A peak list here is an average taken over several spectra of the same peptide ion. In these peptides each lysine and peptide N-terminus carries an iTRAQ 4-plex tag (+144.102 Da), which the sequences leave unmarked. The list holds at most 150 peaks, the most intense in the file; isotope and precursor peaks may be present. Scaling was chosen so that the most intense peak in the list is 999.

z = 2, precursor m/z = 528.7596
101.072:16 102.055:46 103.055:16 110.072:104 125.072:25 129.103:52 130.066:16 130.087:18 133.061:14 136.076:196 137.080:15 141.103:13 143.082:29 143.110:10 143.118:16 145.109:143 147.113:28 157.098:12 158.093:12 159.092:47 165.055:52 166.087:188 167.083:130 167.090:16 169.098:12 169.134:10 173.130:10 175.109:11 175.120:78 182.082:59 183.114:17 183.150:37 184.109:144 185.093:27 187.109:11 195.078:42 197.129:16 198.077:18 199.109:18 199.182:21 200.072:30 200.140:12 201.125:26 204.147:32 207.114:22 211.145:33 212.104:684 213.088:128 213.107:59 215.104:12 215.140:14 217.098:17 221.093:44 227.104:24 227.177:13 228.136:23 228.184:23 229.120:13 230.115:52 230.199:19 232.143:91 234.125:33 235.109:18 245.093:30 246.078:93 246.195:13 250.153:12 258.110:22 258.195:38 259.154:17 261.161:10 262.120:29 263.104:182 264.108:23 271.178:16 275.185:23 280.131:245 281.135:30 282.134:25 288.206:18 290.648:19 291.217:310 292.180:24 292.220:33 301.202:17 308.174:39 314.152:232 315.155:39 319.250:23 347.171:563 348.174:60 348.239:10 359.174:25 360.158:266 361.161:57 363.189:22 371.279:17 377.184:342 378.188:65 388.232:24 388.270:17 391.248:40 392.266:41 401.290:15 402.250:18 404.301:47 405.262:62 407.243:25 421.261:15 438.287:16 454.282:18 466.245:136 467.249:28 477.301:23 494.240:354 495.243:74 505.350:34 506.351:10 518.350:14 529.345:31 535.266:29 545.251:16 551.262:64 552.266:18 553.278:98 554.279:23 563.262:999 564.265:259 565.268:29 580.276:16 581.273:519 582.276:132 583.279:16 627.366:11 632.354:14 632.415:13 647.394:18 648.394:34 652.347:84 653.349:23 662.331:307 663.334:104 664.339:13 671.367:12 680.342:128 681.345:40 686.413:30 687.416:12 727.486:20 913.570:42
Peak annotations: 145.11 = whole tag, 166.09 = y(1), 167.09 = y(1) M+1, 169.10 = SV-H2O internal, 169.13 = VP-CO internal, 184.11 = PN-CO internal, 187.11 = SV internal, 197.13 = VP internal, 204.15 = a(1), 207.11 = FS-CO internal, 212.10 = PN internal, 213.11 = PN internal M+1, 217.10 = FS-H2O internal, 232.14 = b(1), 235.11 = FS internal, 262.12 = y(2)-H2O, 263.10 = y(2)-NH3, 264.11 = y(2)-NH3 M+1, 280.13 = y(2), 281.14 = y(2) M+1, 347.17 = b(2), 348.17 = b(2) M+1, 359.17 = y(3)-H2O, 360.16 = y(3)-NH3, 361.16 = y(3)-NH3 M+1, 377.18 = y(3), 378.19 = y(3) M+1, 466.25 = a(3), 467.25 = a(3) M+1, 494.24 = b(3), 495.24 = b(3) M+1, 553.28 = a(4), 554.28 = a(4) M+1, 563.26 = b(4)-H2O, 564.27 = b(4)-H2O M+1, 565.27 = b(4)-H2O M+2, 581.27 = b(4), 582.28 = b(4) M+1, 583.28 = b(4) M+2, 652.35 = a(5), 653.35 = a(5) M+1, 662.33 = b(5)-H2O, 663.33 = b(5)-H2O M+1, 664.34 = b(5)-H2O M+2, 680.34 = b(5), 681.35 = b(5) M+1
Candidate sequences:
1. SDFSVPNF: 0.99
Intensity explained: 65% | Bond coverage: 7 of 7 | Order not shown by the fragments: none

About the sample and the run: The sample analysed here came from Plasmodium falciparum. The data were collected using HCD fragmentation.